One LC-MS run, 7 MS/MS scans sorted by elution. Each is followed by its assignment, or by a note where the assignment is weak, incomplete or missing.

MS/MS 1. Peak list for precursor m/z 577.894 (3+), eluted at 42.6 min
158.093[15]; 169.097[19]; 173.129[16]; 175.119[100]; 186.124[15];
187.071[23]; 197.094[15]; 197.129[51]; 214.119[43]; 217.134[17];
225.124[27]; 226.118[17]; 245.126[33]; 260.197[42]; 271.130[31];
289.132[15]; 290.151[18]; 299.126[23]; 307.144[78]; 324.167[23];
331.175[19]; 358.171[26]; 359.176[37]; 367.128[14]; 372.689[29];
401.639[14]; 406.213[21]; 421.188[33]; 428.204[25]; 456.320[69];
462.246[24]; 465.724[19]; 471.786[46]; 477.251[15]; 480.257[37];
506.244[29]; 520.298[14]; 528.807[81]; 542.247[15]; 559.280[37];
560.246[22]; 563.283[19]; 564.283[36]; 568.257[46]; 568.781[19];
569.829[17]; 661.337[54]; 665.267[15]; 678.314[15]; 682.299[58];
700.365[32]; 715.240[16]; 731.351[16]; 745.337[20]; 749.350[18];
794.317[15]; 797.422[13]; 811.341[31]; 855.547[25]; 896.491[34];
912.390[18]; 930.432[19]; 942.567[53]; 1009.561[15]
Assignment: [+42.0106]-HHDEDGSTENFMDR, 0.85
Elemental formula: C69H98N22O29S
Calculated mass: 1730.6591 Da
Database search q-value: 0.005
Neutral mass: 1730.660 Da
Fragment assignments:
158.093[15] y1-NH3; 169.097[19] unassigned; 173.129[16] unassigned; 175.119[100] y1; 186.124[15] unassigned;
187.071[23] unassigned; 197.094[15] unassigned; 197.129[51] unassigned; 214.119[43] unassigned; 217.134[17] unassigned;
225.124[27] unassigned; 226.118[17] unassigned; 245.126[33] unassigned; 260.197[42] unassigned; 271.130[31] unassigned;
289.132[15] unassigned; 290.151[18] unassigned; 299.126[23] b2-H2O; 307.144[78] unassigned; 324.167[23] unassigned;
331.175[19] unassigned; 358.171[26] unassigned; 359.176[37] unassigned; 367.128[14] b6^2; 372.689[29] unassigned;
401.639[14] b7-H2O^2; 406.213[21] unassigned; 421.188[33] y3; 428.204[25] unassigned; 456.320[69] unassigned;
462.246[24] unassigned; 465.724[19] unassigned; 471.786[46] unassigned; 477.251[15] unassigned; 480.257[37] unassigned;
506.244[29] unassigned; 520.298[14] unassigned; 528.807[81] unassigned; 542.247[15] unassigned; 559.280[37] unassigned;
560.246[22] unassigned; 563.283[19] unassigned; 564.283[36] unassigned; 568.257[46] y4; 568.781[19] unassigned;
569.829[17] unassigned; 661.337[54] unassigned; 665.267[15] y5-NH3; 678.314[15] unassigned; 682.299[58] y5;
700.365[32] unassigned; 715.240[16] b6-H2O; 731.351[16] unassigned; 745.337[20] unassigned; 749.350[18] unassigned;
794.317[15] y6-NH3; 797.422[13] unassigned; 811.341[31] y6; 855.547[25] unassigned; 896.491[34] unassigned;
912.390[18] y7; 930.432[19] unassigned; 942.567[53] unassigned; 1009.561[15] unassigned

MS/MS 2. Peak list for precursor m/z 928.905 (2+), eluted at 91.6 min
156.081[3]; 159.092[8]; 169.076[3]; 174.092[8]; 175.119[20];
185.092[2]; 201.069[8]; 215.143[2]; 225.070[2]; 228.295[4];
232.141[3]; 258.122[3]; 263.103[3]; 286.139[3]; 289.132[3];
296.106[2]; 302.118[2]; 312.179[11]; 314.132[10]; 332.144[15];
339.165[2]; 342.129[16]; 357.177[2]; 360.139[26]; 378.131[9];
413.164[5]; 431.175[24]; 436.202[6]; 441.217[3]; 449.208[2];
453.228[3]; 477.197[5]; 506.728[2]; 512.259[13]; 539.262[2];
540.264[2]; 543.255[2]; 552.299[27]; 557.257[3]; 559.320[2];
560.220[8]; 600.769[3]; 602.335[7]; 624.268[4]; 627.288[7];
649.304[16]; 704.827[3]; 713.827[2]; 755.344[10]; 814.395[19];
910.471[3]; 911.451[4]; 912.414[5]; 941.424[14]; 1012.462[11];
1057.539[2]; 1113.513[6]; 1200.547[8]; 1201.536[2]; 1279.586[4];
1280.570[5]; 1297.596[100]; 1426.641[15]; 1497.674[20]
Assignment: [+42.0106]-MWAEPSTAWQDAEHR, 0.80
Neutral mass: 1855.795 Da
Fragment assignments:
156.081[3] unassigned; 159.092[8] Imm-W; 169.076[3] unassigned; 174.092[8] unassigned; 175.119[20] y1;
185.092[2] internal-PS; 201.069[8] unassigned; 215.143[2] unassigned; 225.070[2] unassigned; 228.295[4] unassigned;
232.141[3] unassigned; 258.122[3] internal-WA; 263.103[3] unassigned; 286.139[3] internal-PST; 289.132[3] unassigned;
296.106[2] unassigned; 302.118[2] unassigned; 312.179[11] y2; 314.132[10] unassigned; 332.144[15] a2;
339.165[2] unassigned; 342.129[16] b2-H2O; 357.177[2] internal-PSTA; 360.139[26] b2; 378.131[9] unassigned;
413.164[5] b3-H2O; 431.175[24] b3; 436.202[6] unassigned; 441.217[3] y3; 449.208[2] unassigned;
453.228[3] unassigned; 477.197[5] unassigned; 506.728[2] y8^2; 512.259[13] y4; 539.262[2] unassigned;
540.264[2] unassigned; 543.255[2] internal-PSTAW; 552.299[27] unassigned; 557.257[3] y9^2; 559.320[2] unassigned;
560.220[8] b4; 600.769[3] y10^2; 602.335[7] unassigned; 624.268[4] unassigned; 627.288[7] y5;
649.304[16] y11^2; 704.827[3] y12-H2O^2; 713.827[2] y12^2; 755.344[10] y6; 814.395[19] unassigned;
910.471[3] unassigned; 911.451[4] unassigned; 912.414[5] unassigned; 941.424[14] y7; 1012.462[11] y8;
1057.539[2] unassigned; 1113.513[6] y9; 1200.547[8] y10; 1201.536[2] unassigned; 1279.586[4] y11-H2O;
1280.570[5] y11-NH3; 1297.596[100] y11; 1426.641[15] y12; 1497.674[20] y13

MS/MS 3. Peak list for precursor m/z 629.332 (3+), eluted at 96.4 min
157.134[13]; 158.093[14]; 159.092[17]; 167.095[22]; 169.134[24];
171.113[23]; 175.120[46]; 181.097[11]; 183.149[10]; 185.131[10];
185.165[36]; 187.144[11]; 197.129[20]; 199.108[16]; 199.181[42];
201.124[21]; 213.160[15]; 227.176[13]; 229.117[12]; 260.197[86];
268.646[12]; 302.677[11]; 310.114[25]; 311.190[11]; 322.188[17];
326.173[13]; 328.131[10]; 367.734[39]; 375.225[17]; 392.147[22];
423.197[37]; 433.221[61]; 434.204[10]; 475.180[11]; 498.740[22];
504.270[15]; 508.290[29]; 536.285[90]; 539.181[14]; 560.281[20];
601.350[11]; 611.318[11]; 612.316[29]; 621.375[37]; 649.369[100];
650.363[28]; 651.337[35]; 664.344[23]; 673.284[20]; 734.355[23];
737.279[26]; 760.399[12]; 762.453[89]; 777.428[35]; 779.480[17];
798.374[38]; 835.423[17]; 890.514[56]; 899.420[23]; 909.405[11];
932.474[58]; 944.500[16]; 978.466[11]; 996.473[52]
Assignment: LLDH[+57.0215]ILQPTM[+15.9949]FEDIK, 0.50 or [+57.0215]-LLDHILQPTM[+15.9949]FEDIK, 0.15 or LLD[+57.0215]HILQPTM[+15.9949]FEDIK, 0.05
Neutral mass: 1884.974 Da
Fragment assignments, assuming the first:
157.134[13] unassigned; 158.093[14] unassigned; 159.092[17] unassigned; 167.095[22] unassigned; 169.134[24] unassigned;
171.113[23] internal-PT-CO; 175.120[46] unassigned; 181.097[11] internal-PT-H2O; 183.149[10] unassigned; 185.131[10] unassigned;
185.165[36] unassigned; 187.144[11] unassigned; 197.129[20] unassigned; 199.108[16] internal-PT; 199.181[42] a2;
201.124[21] internal-LD-CO; 213.160[15] unassigned; 227.176[13] b2; 229.117[12] internal-LD; 260.197[86] y2;
268.646[12] b4^2; 302.677[11] unassigned; 310.114[25] internal-DH[+57.0215]; 311.190[11] unassigned; 322.188[17] unassigned;
326.173[13] y5^2; 328.131[10] unassigned; 367.734[39] unassigned; 375.225[17] y3; 392.147[22] internal-FED;
423.197[37] internal-LDH[+57.0215]; 433.221[61] unassigned; 434.204[10] unassigned; 475.180[11] unassigned; 498.740[22] y8^2;
504.270[15] y4; 508.290[29] a4; 536.285[90] b4; 539.181[14] internal-M[+15.9949]FED; 560.281[20] unassigned;
601.350[11] unassigned; 611.318[11] unassigned; 612.316[29] unassigned; 621.375[37] a5; 649.369[100] b5;
650.363[28] unassigned; 651.337[35] y5; 664.344[23] unassigned; 673.284[20] unassigned; 734.355[23] unassigned;
737.279[26] internal-PTM[+15.9949]FED; 760.399[12] unassigned; 762.453[89] b6; 777.428[35] unassigned; 779.480[17] unassigned;
798.374[38] y6; 835.423[17] y7-CH4SO; 890.514[56] b7; 899.420[23] y7; 909.405[11] unassigned;
932.474[58] y8-CH4SO; 944.500[16] unassigned; 978.466[11] y8-H2O; 996.473[52] y8

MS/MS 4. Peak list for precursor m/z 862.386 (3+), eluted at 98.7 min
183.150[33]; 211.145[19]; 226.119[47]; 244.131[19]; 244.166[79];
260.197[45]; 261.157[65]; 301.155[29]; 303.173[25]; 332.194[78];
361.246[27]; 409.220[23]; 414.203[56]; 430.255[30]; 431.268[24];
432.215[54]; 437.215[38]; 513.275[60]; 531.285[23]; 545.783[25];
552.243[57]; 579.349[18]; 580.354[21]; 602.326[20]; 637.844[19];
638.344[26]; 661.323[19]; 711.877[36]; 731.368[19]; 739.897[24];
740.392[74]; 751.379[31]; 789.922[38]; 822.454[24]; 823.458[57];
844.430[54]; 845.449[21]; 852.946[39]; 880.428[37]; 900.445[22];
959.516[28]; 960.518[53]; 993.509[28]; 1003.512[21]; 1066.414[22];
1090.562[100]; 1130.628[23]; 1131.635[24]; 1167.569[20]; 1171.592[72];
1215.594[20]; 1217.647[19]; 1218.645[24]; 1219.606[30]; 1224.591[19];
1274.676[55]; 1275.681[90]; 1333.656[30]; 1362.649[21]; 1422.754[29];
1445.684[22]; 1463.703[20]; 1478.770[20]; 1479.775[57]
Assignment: MC[+57.0215]DVK[+57.0215]PM[+15.9949]MWNEPLETGYWPK, 0.15 or MC[+57.0215]DVK[+57.0215]PMM[+15.9949]WNEPLETGYWPK, 0.10 or M[+15.9949]C[+57.0215]DVK[+57.0215]PMMWNEPLETGYWPK, 0.05
Neutral mass: 2584.136 Da
Fragment assignments, assuming the first:
183.150[33] unassigned; 211.145[19] unassigned; 226.119[47] unassigned; 244.131[19] unassigned; 244.166[79] y2;
260.197[45] unassigned; 261.157[65] unassigned; 301.155[29] unassigned; 303.173[25] unassigned; 332.194[78] unassigned;
361.246[27] unassigned; 409.220[23] unassigned; 414.203[56] unassigned; 430.255[30] unassigned; 431.268[24] unassigned;
432.215[54] unassigned; 437.215[38] unassigned; 513.275[60] unassigned; 531.285[23] unassigned; 545.783[25] y9^2;
552.243[57] unassigned; 579.349[18] unassigned; 580.354[21] unassigned; 602.326[20] unassigned; 637.844[19] unassigned;
638.344[26] unassigned; 661.323[19] unassigned; 711.877[36] unassigned; 731.368[19] unassigned; 739.897[24] unassigned;
740.392[74] unassigned; 751.379[31] y6; 789.922[38] unassigned; 822.454[24] unassigned; 823.458[57] unassigned;
844.430[54] unassigned; 845.449[21] unassigned; 852.946[39] unassigned; 880.428[37] y7; 900.445[22] unassigned;
959.516[28] unassigned; 960.518[53] unassigned; 993.509[28] y8; 1003.512[21] unassigned; 1066.414[22] b8;
1090.562[100] y9; 1130.628[23] unassigned; 1131.635[24] unassigned; 1167.569[20] unassigned; 1171.592[72] unassigned;
1215.594[20] unassigned; 1217.647[19] unassigned; 1218.645[24] unassigned; 1219.606[30] y10; 1224.591[19] unassigned;
1274.676[55] unassigned; 1275.681[90] unassigned; 1333.656[30] y11; 1362.649[21] unassigned; 1422.754[29] unassigned;
1445.684[22] unassigned; 1463.703[20] unassigned; 1478.770[20] unassigned; 1479.775[57] unassigned

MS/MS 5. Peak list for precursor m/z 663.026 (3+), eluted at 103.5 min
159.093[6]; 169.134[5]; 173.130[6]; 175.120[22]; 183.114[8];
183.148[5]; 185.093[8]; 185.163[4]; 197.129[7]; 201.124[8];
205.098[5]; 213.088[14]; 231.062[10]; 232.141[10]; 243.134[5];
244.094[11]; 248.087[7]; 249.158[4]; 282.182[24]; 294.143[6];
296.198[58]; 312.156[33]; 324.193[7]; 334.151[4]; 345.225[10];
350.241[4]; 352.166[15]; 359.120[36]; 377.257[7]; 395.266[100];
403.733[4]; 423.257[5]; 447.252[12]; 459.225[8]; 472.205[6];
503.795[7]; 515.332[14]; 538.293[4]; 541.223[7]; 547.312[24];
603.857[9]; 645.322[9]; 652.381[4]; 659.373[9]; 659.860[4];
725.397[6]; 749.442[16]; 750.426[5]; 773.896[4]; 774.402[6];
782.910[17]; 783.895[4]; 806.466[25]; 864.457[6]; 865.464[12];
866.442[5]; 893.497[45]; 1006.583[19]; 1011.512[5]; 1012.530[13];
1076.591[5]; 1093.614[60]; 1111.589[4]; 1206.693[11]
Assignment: ID[-18.0106]LVDDQISLSGPHGIIGR, 0.85
Elemental formula: C87H143N25O28
Calculated mass: 1986.0534 Da
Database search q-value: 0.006
Neutral mass: 1986.056 Da
Fragment assignments:
159.093[6] unassigned; 169.134[5] unassigned; 173.130[6] internal-IS-CO; 175.120[22] y1; 183.114[8] a2;
183.148[5] unassigned; 185.093[8] unassigned; 185.163[4] unassigned; 197.129[7] unassigned; 201.124[8] internal-IS;
205.098[5] unassigned; 213.088[14] unassigned; 231.062[10] internal-DD; 232.141[10] y2; 243.134[5] unassigned;
244.094[11] internal-DQ; 248.087[7] unassigned; 249.158[4] unassigned; 282.182[24] unassigned; 294.143[6] unassigned;
296.198[58] a3; 312.156[33] unassigned; 324.193[7] b3; 334.151[4] unassigned; 345.225[10] y3;
350.241[4] unassigned; 352.166[15] unassigned; 359.120[36] internal-DDQ; 377.257[7] unassigned; 395.266[100] a4;
403.733[4] y8^2; 423.257[5] b4; 447.252[12] y9^2; 459.225[8] unassigned; 472.205[6] internal-DDQI;
503.795[7] y10^2; 515.332[14] y5; 538.293[4] b5; 541.223[7] unassigned; 547.312[24] y11^2;
603.857[9] y12^2; 645.322[9] unassigned; 652.381[4] unassigned; 659.373[9] y13-NH3^2; 659.860[4] unassigned;
725.397[6] y14^2; 749.442[16] y7; 750.426[5] unassigned; 773.896[4] unassigned; 774.402[6] y15-NH3^2;
782.910[17] y15^2; 783.895[4] unassigned; 806.466[25] y8; 864.457[6] unassigned; 865.464[12] unassigned;
866.442[5] unassigned; 893.497[45] y9; 1006.583[19] y10; 1011.512[5] unassigned; 1012.530[13] unassigned;
1076.591[5] y11-NH3; 1093.614[60] y11; 1111.589[4] unassigned; 1206.693[11] y12

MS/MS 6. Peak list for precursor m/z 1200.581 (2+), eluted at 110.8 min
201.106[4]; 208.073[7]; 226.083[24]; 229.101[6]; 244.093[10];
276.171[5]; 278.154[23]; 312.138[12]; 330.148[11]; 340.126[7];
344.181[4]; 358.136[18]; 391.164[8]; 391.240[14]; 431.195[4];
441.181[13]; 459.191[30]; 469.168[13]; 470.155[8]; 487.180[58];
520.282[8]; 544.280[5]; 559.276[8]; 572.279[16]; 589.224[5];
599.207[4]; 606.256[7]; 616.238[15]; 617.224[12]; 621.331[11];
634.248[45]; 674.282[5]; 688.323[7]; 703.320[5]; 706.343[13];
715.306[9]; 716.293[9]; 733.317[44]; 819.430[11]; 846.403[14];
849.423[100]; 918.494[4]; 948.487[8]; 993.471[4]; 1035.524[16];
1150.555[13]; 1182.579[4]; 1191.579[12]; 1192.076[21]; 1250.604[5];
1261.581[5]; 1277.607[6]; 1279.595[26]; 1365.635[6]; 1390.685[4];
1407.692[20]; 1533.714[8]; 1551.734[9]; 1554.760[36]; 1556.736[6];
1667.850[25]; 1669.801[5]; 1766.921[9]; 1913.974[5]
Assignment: [+42.0106]-NSNEFVIFKEDSVPMTEIMK, 0.75
Neutral mass: 2399.147 Da
Fragment assignments:
201.106[4] internal-PM-CO; 208.073[7] unassigned; 226.083[24] b2-H2O; 229.101[6] internal-PM; 244.093[10] b2;
276.171[5] internal-FK; 278.154[23] y2; 312.138[12] internal-PMT-H2O; 330.148[11] internal-PMT; 340.126[7] b3-H2O;
344.181[4] internal-TEI; 358.136[18] b3; 391.164[8] internal-NEF; 391.240[14] y3; 431.195[4] unassigned;
441.181[13] unassigned; 459.191[30] internal-PMTE; 469.168[13] b4-H2O; 470.155[8] b4-NH3; 487.180[58] b4;
520.282[8] y4; 544.280[5] unassigned; 559.276[8] unassigned; 572.279[16] internal-PMTEI; 589.224[5] unassigned;
599.207[4] unassigned; 606.256[7] a5; 616.238[15] b5-H2O; 617.224[12] b5-NH3; 621.331[11] y5;
634.248[45] b5; 674.282[5] unassigned; 688.323[7] unassigned; 703.320[5] internal-PMTEIM; 706.343[13] unassigned;
715.306[9] b6-H2O; 716.293[9] b6-NH3; 733.317[44] b6; 819.430[11] unassigned; 846.403[14] b7;
849.423[100] y7; 918.494[4] unassigned; 948.487[8] y8; 993.471[4] b8; 1035.524[16] y9;
1150.555[13] y10; 1182.579[4] unassigned; 1191.579[12] p-H2O^2; 1192.076[21] p-NH3^2; 1250.604[5] b10;
1261.581[5] y11-H2O; 1277.607[6] unassigned; 1279.595[26] y11; 1365.635[6] b11; 1390.685[4] unassigned;
1407.692[20] y12; 1533.714[8] b13-H2O; 1551.734[9] b13; 1554.760[36] y13; 1556.736[6] unassigned;
1667.850[25] y14; 1669.801[5] unassigned; 1766.921[9] y15; 1913.974[5] y16

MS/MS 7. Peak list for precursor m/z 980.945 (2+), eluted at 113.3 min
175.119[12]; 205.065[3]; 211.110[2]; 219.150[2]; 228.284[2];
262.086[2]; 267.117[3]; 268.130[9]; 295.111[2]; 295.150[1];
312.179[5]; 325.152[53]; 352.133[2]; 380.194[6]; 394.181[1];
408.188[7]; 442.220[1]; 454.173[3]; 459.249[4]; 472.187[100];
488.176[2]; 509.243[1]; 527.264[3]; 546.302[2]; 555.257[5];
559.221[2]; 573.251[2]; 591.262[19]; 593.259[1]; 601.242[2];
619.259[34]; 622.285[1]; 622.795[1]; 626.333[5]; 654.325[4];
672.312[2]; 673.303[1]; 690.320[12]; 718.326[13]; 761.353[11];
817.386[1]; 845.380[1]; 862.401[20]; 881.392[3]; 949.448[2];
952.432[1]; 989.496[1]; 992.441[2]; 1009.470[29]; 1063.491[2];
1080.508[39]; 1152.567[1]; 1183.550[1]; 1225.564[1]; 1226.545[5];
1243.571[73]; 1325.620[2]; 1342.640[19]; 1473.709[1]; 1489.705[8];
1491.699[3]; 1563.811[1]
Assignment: IN[-17.0265]GGM[+15.9949]FVYAFTAAC[+57.0215]FHR, 0.70
Neutral mass: 1959.875 Da
Fragment assignments:
175.119[12] y1; 205.065[3] internal-GM[+15.9949]; 211.110[2] b2; 219.150[2] unassigned; 228.284[2] unassigned;
262.086[2] internal-GGM[+15.9949]; 267.117[3] internal-M[+15.9949]F-CO; 268.130[9] b3; 295.111[2] internal-M[+15.9949]F; 295.150[1] y2-NH3;
312.179[5] y2; 325.152[53] b4; 352.133[2] internal-GM[+15.9949]F; 380.194[6] unassigned; 394.181[1] internal-M[+15.9949]FV;
408.188[7] b5-CH4SO; 442.220[1] y3-NH3; 454.173[3] b5-H2O; 459.249[4] y3; 472.187[100] b5;
488.176[2] unassigned; 509.243[1] unassigned; 527.264[3] unassigned; 546.302[2] unassigned; 555.257[5] b6-CH4SO;
559.221[2] unassigned; 573.251[2] unassigned; 591.262[19] a6; 593.259[1] unassigned; 601.242[2] b6-H2O;
619.259[34] b6; 622.285[1] y10^2; 622.795[1] unassigned; 626.333[5] unassigned; 654.325[4] b7-CH4SO;
672.312[2] unassigned; 673.303[1] unassigned; 690.320[12] y5; 718.326[13] b7; 761.353[11] y6;
817.386[1] b8-CH4SO; 845.380[1] y7-NH3; 862.401[20] y7; 881.392[3] b8; 949.448[2] unassigned;
952.432[1] b9; 989.496[1] unassigned; 992.441[2] y8-NH3; 1009.470[29] y8; 1063.491[2] y9-NH3;
1080.508[39] y9; 1152.567[1] unassigned; 1183.550[1] unassigned; 1225.564[1] y10-H2O; 1226.545[5] y10-NH3;
1243.571[73] y10; 1325.620[2] y11-NH3; 1342.640[19] unassigned; 1473.709[1] unassigned; 1489.705[8] y12;
1491.699[3] unassigned; 1563.811[1] unassigned

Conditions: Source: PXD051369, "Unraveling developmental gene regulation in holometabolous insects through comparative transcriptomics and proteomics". The sample derives from Bombyx mori. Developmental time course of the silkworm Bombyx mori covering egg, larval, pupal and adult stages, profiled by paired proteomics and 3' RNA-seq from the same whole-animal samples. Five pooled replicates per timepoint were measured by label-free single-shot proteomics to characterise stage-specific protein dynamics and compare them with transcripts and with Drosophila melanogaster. Experimental condition: material: whole animal; time: pupa, day 3 post-pupation; stage: pupa. Digestion: trypsin. Acquisition: HCD on Orbitrap Exploris 480.